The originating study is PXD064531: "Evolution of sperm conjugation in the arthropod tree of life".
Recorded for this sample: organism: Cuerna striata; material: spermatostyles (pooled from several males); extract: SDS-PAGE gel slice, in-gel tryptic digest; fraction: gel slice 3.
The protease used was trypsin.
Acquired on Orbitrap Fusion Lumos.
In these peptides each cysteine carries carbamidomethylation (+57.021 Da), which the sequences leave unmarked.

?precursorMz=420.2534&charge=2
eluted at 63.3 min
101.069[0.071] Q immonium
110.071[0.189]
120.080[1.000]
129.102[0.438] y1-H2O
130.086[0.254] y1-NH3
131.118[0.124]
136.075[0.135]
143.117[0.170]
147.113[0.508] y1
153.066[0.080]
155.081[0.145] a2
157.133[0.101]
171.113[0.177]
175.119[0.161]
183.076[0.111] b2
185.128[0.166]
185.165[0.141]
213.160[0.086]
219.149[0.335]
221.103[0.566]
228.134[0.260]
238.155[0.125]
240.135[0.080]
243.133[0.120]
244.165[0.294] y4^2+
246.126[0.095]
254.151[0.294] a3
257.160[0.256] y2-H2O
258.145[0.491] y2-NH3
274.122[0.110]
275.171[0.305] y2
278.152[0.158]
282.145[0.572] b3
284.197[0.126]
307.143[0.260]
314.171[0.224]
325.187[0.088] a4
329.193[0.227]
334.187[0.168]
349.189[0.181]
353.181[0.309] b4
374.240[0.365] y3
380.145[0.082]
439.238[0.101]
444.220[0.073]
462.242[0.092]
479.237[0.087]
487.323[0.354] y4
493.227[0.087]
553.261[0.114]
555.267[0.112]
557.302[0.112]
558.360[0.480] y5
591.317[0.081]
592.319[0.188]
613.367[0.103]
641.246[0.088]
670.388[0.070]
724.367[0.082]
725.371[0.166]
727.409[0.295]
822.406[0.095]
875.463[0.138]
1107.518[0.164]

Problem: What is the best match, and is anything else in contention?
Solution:
1. (-17.03)-QAVALVQK (very high, 99%)
Probable co-eluting peptide: LGLGPEVR (2+), giving 171.113 = b2 | 175.119 = y1 | 284.197 = b3 | 557.302 = y5 | 670.388 = y6 | 727.409 = y7